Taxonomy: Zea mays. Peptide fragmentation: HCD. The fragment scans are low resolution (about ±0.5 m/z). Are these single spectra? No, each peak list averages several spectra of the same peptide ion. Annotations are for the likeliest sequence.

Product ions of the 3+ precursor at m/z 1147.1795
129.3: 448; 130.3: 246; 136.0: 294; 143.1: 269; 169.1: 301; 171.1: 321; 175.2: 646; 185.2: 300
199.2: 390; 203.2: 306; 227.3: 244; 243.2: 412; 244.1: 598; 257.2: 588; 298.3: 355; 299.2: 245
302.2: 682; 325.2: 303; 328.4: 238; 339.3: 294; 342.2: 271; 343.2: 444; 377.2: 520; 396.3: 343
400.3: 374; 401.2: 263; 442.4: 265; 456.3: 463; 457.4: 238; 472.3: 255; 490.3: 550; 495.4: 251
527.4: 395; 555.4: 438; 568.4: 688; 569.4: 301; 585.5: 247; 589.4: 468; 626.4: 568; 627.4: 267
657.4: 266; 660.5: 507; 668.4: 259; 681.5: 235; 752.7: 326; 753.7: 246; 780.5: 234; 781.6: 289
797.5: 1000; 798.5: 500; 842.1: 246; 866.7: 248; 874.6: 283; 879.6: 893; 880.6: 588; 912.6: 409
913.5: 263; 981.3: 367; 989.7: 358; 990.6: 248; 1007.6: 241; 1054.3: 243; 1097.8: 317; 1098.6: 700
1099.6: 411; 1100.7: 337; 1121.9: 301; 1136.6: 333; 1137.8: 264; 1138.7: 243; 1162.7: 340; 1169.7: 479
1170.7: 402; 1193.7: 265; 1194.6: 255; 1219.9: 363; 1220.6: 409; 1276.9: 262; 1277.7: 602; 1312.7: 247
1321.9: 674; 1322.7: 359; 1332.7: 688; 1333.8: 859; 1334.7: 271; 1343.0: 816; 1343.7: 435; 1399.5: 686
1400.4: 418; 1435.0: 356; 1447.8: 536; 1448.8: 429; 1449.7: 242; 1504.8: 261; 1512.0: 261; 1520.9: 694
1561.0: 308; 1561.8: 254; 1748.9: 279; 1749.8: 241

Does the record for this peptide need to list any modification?
No.

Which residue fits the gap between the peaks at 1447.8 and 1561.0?
The peaks are 113.2 apart, matching leucine or isoleucine (L/I) with residue mass 113.1.

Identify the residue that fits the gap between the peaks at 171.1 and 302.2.
It works out to 131.1, which fits methionine (M) (residue mass 131.0).

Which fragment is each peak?
175.2 → y1 +R
377.2 → y3 +SD
490.3 → y4 +I
589.4 → y5 +V
660.5 → y6 +A
797.5 → y7 +H
912.6 → y8 +D
1098.6 → y9 +W
1169.7 → y10 +A
585.5 → y10 2+
1332.7 → y11 +Y
1447.8 → y12 +D
1561.0 → y13 +I
1748.9 → y15 +GM
989.7 → y17 2+ +QT
1097.8 → y19 2+ +TD
1219.9 → y21 2+ +DE
1343.0 → y23 2+ +MD
1399.5 → y24 2+ +L
1435.0 → y25 2+ +A
171.1 → b2 +GL
302.2 → b3 +M
472.3 → y4-H2O
780.5 → y7-NH3
143.1 → a2
798.5 → y7 M+1
913.5 → y8 M+1
1099.6 → y9 M+1
1170.7 → y10 M+1
1448.8 → y12 M+1
1561.8 → y13 M+1
1749.8 → y15 M+1

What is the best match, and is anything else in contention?
GLMVGNALMDDETDQTGMIDYAWDHAVISDR, 0.99

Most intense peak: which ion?
The peak at m/z 797.5 is the ion y7, which here means the last 7 residues (HAVISDR), charge 1+.

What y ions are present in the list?
y1, y3, y4, y5, y6, y7, y8, y9, y10, y11, y12, y13, y15, y17, y19, y21, y23, y24 and y25.

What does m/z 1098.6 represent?
The signal at m/z 1098.6 is annotated y9: the last 9 residues (WDHAVISDR), charge 1+.